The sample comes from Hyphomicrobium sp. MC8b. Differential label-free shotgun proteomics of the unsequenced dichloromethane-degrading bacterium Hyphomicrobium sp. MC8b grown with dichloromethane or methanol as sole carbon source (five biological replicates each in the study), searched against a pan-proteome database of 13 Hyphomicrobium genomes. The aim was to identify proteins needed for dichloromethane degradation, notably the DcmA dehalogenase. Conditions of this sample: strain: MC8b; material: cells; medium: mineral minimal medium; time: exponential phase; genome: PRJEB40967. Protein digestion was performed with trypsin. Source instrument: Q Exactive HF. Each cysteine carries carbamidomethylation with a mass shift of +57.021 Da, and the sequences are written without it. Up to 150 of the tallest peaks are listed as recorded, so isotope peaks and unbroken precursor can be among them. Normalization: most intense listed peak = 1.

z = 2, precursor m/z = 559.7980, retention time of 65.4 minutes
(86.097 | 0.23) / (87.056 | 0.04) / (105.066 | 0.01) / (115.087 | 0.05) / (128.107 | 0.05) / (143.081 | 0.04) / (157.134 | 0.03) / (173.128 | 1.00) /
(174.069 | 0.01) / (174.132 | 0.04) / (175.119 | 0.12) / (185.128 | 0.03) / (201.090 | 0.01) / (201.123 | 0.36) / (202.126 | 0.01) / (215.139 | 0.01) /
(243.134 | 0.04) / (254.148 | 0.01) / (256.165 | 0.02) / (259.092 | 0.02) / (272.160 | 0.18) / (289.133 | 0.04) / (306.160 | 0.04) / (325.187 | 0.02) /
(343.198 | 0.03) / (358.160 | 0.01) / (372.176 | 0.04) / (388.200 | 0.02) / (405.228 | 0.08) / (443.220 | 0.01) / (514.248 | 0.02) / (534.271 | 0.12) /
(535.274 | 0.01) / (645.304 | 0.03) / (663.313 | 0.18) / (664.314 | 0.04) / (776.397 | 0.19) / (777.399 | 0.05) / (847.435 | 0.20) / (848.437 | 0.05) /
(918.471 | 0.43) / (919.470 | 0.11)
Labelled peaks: [(175.119, "y1 +R"), (306.160, "y2 +M"), (405.228, "y3 +V"), (534.271, "y4 +E"), (663.313, "y5 +E"), (776.397, "y6 +L"), (847.435, "y7 +A"), (918.471, "y8 +A"), (201.123, "b2 +SI"), (272.160, "b3 +A"), (343.198, "b4 +A"), (289.133, "y2-NH3"), (388.200, "y3-NH3"), (645.304, "y5-H2O"), (254.148, "b3-H2O"), (325.187, "b4-H2O"), (173.128, "a2"), (115.087, "int AA-CO"), (143.081, "int AA"), (157.134, "int IA-CO"), (185.128, "int IA"), (215.139, "int LE-CO"), (243.134, "int LE"), (256.165, "int IAA"), (259.092, "int EE"), (358.160, "int EEV"), (372.176, "int LEE"), (86.097, "imm(L/I)"), (174.132, "a2 M+1"), (202.126, "b2 M+1"), (535.274, "y4 M+1"), (664.314, "y5 M+1"), (777.399, "y6 M+1"), (848.437, "y7 M+1"), (919.470, "y8 M+1")]
Call: SIAALEEVMR - 99%
Error: +1.2 ppm
Cleavages seen: 8 of 9
Precursor neutral mass: 1117.581 Da